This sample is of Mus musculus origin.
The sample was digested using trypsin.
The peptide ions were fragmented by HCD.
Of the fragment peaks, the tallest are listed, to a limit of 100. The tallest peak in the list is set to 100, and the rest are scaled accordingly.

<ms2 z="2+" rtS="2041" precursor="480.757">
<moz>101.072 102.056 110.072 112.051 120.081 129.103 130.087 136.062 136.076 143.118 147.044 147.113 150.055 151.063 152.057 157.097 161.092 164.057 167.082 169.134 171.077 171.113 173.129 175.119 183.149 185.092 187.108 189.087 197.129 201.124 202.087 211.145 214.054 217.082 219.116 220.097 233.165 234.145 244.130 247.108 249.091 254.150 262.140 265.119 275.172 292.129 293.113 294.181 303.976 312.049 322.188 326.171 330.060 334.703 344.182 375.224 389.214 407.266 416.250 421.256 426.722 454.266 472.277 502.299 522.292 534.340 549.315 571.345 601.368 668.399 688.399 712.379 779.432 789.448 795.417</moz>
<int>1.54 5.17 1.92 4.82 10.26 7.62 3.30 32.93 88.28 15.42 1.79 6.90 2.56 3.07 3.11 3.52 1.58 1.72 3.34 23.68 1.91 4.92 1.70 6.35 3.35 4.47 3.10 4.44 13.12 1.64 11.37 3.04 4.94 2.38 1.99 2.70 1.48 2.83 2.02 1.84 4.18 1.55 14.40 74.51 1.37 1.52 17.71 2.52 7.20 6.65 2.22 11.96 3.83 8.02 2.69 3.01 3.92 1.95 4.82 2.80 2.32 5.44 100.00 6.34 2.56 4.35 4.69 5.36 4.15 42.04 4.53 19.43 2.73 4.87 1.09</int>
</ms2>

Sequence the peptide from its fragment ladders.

The neutral mass of the precursor (m/z 480.757, 2+) is 959.499 Da.

In the y series, reading runs from the C-terminus and begins at water plus a proton (19.018):
y1 147.113: +128.095 = K
y2 262.140: +115.027 = D
y3 375.224: +113.084 = L/I
y4 472.277: +97.053 = P
y5 571.345: +99.068 = V
y6 668.399: +97.054 = P
What remains between the final y ion and the whole peptide (MH+)? 292.11 = a gap that fits E + Y (order open)

From these steps alone: [gap 292.11]PVPLDK. Read L as L or I.

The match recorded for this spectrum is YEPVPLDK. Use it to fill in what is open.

The gap of 292.11 is YE, calculated 292.106.
The peptide's calculated mass is 959.496 Da.

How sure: 99%
Ion assignments:
102.056 immonium E
129.103 y1-18
130.087 y1-17
136.076 immonium Y
147.113 y1
169.134 PV-28 internal
183.149 PL-28 internal
197.129 PV internal
211.145 PL internal
244.130 y2-18
262.140 y2
265.119 a2
293.113 b2
294.181 PVP internal
326.171 EPV internal
334.703 y6^2
375.224 y3
407.266 PVPL internal
454.266 y4-18
472.277 y4
522.292 PVPLD internal
571.345 y5
668.399 y6
779.432 y7-18
Apparently also in the isolation window: GLTSVINQK (2+, m/z 480.28): b2 171.113, y2 275.172, y3 389.214, y4 502.299, y5 601.368, y6 688.399, y7 789.448